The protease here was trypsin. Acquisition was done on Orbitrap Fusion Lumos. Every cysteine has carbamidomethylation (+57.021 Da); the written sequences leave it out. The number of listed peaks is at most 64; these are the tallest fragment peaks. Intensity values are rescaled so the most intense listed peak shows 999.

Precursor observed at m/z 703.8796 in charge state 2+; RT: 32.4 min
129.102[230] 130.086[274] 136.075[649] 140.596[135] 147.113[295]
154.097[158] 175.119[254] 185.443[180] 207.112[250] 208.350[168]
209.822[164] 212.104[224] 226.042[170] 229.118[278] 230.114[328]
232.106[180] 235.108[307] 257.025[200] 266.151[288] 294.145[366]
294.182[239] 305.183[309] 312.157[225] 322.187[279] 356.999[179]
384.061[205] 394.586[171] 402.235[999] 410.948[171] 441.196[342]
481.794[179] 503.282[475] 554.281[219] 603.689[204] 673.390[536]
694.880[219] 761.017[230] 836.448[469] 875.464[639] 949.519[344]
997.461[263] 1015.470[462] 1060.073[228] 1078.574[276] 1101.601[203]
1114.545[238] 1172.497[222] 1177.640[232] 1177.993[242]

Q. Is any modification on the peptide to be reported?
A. No, nothing to report.

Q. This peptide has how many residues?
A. 13 residues in total.

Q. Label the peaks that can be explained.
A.
  129.102 y1-H2O
  130.086 y1-NH3
  136.075 immonium Y
  147.113 y1
  207.112 internal YA-CO
  212.104 b2-H2O
  229.118 internal VE
  230.114 b2
  235.108 internal YA
  305.183 y3
  312.157 b3-NH3
  402.235 y4
  441.196 b4-NH3
  503.282 y5
  554.281 b5-NH3
  673.390 y7
  694.880 precursor-H2O(2+)
  836.448 y8
  949.519 y9
  1078.574 y10
  1177.640 y11

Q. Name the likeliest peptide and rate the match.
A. QTVELYAVTPTGK [0.99]

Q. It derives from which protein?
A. Uncharacterized protein (Fjoh_3246, A5FEV3), residues 2418 to 2430.

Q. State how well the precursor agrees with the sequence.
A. The calculated m/z is 703.8799, so the error is -0.5 ppm.

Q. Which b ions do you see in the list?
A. b2.

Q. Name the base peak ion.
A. m/z: 402.235 | Ion: y4 | Description: the last 4 residues (PTGK), charge 1+